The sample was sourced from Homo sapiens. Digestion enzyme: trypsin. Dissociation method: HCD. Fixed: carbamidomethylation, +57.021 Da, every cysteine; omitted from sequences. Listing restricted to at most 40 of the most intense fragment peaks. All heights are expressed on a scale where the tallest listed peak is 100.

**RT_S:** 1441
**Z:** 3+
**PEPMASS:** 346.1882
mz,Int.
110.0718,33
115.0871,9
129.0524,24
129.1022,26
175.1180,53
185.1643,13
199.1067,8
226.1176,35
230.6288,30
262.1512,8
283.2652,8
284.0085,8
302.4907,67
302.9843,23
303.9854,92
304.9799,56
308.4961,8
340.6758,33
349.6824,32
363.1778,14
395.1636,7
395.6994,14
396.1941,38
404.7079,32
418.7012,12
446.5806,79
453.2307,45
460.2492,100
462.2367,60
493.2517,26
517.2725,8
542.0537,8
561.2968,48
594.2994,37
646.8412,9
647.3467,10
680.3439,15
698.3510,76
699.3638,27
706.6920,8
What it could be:
1) LPQHTPTSR	0.99
Modified residues: none; Calculated mass: 1035.5461 Da; Matched intensity: 51%; Backbone bonds with an ion: 6 of 8; Precursor neutral mass: 1035.543 Da; Stretches of unproven order: P2-Q3, P6-T7
Peak annotations: 460.25 [y_4+]; 698.35 [y_6+]; 462.24 [y_8++]; 175.12 [y_1+]; 561.30 [y_5+]; 453.23 [y_8-H2O++]; 226.12 [internal PQ]; 340.68 [y_6-H2O++]; 110.07 [H immonium]; 349.68 [y_6++]; 404.71 [y_7-H2O++]; 230.63 [y_4++]; 680.34 [y_6-H2O+]; 363.18 [internal PQH]; 308.50 [y_8+++]; 262.15 [y_2+]; 199.11 [internal TP]